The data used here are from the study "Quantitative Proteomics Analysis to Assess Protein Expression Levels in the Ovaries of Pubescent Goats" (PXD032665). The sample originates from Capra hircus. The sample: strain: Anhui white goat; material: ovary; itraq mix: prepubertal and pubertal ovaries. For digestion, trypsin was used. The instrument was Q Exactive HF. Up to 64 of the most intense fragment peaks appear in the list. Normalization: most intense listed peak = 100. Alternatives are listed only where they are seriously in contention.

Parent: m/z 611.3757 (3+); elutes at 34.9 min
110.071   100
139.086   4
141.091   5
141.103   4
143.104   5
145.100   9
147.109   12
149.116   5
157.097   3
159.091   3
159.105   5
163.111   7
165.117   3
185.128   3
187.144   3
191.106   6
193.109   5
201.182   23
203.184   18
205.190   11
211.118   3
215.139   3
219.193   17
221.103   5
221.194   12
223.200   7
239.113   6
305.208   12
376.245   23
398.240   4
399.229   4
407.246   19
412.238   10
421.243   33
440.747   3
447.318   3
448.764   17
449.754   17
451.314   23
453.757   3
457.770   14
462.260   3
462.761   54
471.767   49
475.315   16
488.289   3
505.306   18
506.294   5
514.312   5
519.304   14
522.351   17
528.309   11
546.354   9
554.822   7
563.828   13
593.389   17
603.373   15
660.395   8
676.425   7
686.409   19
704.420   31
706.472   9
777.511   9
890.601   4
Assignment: [+304.2054]-AVAGTHTLALAAK[+304.2054] (near certain)
Mods: an iTRAQ 8-plex tag on the N-terminus and an iTRAQ 8-plex tag on K13
Formula: C68[13C]14H142N22[15N]2O22
Calculated mass: 1831.1141 Da
Bonds covered: 12 of 12
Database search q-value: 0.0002
Order taken from the database: none
Identified fragments:
110.071   100 immonium H
139.086   4 ?
141.091   5 ?
141.103   4 ?
143.104   5 ?
145.100   9 ?
147.109   12 ?
149.116   5 ?
157.097   3 ?
159.091   3 ?
159.105   5 ?
163.111   7 ?
165.117   3 ?
185.128   3 LA internal
187.144   3 TL-CO internal
191.106   6 ?
193.109   5 ?
201.182   23 ?
203.184   18 ?
205.190   11 ?
211.118   3 TH-CO internal
215.139   3 TL internal
219.193   17 ?
221.103   5 TH-H2O internal
221.194   12 ?
223.200   7 ?
239.113   6 TH internal
305.208   12 ?
376.245   23 b_1
398.240   4 ?
399.229   4 ?
407.246   19 ?
412.238   10 b_6-H2O(2+)
421.243   33 b_6(2+)
440.747   3 ?
447.318   3 a_2
448.764   17 ?
449.754   17 ?
451.314   23 y_1
453.757   3 ?
457.770   14 ?
462.260   3 ?
462.761   54 b_7-H2O(2+)
471.767   49 b_7(2+)
475.315   16 b_2
488.289   3 ?
505.306   18 ?
506.294   5 ?
514.312   5 ?
519.304   14 b_8-H2O(2+)
522.351   17 y_2
528.309   11 b_8(2+)
546.354   9 b_3
554.822   7 b_9-H2O(2+)
563.828   13 b_9(2+)
593.389   17 y_3
603.373   15 b_4
660.395   8 ?
676.425   7 a_5
686.409   19 b_5-H2O
704.420   31 b_5
706.472   9 y_4
777.511   9 y_5
890.601   4 y_6